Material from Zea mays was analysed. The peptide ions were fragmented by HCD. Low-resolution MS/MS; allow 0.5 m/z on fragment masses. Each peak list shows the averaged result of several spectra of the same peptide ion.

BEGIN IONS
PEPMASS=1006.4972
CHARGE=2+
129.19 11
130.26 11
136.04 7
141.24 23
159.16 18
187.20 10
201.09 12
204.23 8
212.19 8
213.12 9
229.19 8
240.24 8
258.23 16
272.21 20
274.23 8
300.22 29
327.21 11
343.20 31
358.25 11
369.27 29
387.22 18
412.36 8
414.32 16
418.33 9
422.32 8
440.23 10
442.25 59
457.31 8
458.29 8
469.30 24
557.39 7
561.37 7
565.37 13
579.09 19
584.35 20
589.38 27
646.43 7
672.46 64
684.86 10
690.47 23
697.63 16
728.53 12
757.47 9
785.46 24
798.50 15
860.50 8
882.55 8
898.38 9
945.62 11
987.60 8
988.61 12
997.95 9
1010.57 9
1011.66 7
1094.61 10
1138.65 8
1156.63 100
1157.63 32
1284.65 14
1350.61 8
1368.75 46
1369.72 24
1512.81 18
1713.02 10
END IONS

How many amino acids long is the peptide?
18 residues.

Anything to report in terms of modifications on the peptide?
No modifications to list.

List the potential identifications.
IWSLGSPDPNFTLDGHQK (prob. 99%)

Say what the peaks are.
412.36 (y3), 469.30 (y4), 584.35 (y5), 697.63 (y6), 798.50 (y7), 945.62 (y8), 1156.63 (y10), 579.09 (y10^2), 1368.75 (y12), 684.86 (y12^2), 728.53 (y13^2), 1512.81 (y14), 1713.02 (y16), 300.22 (b2), 387.22 (b3), 557.39 (b5), 129.19 (y1-18), 258.23 (y2-17), 1138.65 (y10-18), 1350.61 (y12-18), 369.27 (b3-18), 860.50 (b16-18^2), 272.21 (a2), 159.16 (imm(W)), 1157.63 (y10 iso1), 1369.72 (y12 iso1)

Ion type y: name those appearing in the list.
y3, y4, y5, y6, y7, y8, y10, y12, y13, y14 and y16.

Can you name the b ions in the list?
b2, b3 and b5.

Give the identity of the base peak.
Assignment for m/z 1156.63: y10, i.e. the last 10 residues (PNFTLDGHQK), charge 1+.